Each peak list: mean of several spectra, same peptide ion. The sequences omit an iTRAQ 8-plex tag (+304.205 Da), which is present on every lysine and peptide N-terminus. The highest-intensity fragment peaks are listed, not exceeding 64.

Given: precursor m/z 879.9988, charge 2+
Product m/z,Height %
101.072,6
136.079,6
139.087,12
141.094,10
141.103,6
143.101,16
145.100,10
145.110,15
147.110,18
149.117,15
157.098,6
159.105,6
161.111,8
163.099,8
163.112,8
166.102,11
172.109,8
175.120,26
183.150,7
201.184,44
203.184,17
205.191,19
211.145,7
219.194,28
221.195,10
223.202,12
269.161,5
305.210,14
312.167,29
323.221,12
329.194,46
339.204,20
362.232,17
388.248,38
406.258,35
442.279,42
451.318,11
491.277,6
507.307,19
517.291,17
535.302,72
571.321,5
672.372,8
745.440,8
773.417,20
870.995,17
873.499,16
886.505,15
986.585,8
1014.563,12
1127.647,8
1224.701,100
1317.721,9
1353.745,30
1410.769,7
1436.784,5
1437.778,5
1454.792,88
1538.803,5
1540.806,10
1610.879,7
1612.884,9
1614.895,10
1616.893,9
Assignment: TEPLQITTELPGR, near certain
Modifications: only the fixed ones; Molecular formula: C70[13C]7H131N20[15N]O25; Bonds covered: 11 of 12; From protein: Multidrug efflux pump subunit AcrA (acrA, P0AE06); Protein's organism: Escherichia coli; Residues the ladder does not order: P11-G12
Marked peaks: 101.072 = Imm-Q, 175.120 = y1, 183.150 = int PL-CO, 211.145 = int PL, 305.210 = whole tag, 312.167 = y3-NH3, 329.194 = y3, 339.204 = int PLQ, 406.258 = b1, 442.279 = y4, 507.307 = a2, 517.291 = b2-H2O, 535.302 = b2, 571.321 = y5, 672.372 = y6, 745.440 = b4, 773.417 = y7, 870.995 = precursor-H2O^2+, 873.499 = b5, 886.505 = y8, 986.585 = b6, 1014.563 = y9, 1127.647 = y10, 1224.701 = y11, 1317.721 = b9, 1353.745 = y12

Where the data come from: The specimen is from Escherichia coli. Fragmentation: HCD.